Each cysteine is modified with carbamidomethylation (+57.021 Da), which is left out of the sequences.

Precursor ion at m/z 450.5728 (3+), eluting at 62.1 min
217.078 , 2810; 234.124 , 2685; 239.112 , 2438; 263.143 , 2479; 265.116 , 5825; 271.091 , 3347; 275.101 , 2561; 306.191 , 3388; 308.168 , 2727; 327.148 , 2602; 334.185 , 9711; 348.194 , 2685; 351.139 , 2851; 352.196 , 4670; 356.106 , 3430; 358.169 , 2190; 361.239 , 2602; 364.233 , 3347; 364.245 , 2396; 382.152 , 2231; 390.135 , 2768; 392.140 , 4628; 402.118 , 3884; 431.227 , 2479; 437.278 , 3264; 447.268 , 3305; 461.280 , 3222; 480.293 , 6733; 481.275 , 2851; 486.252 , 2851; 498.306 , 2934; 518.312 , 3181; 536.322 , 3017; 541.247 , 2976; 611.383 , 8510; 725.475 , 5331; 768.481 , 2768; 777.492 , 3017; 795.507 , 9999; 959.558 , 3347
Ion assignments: {"361.239": "y3 +TIK", "498.306": "y4 +H", "611.383": "y5 +I", "306.191": "y5++", "795.507": "y7 +AL", "392.140": "b3 +FDE", "480.293": "y4-H2O", "481.275": "y4-NH3", "777.492": "y7-H2O", "334.185": "int(IHT-H2O)", "352.196": "int(IHT)", "364.233": "int(LIH)"}
Peptide: FDEYALIHTIK [0.99]
Precursor error: -4.5 ppm
Explained intensity: 42%
Backbone bonds with an ion: 5 of 10
Neutral mass: 1348.697 Da

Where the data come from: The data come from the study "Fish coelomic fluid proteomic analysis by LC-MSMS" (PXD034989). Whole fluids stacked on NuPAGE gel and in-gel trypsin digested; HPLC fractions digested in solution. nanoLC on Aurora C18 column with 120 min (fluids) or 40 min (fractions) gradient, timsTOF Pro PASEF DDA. Protease for the digest: trypsin. Run on timsTOF Pro.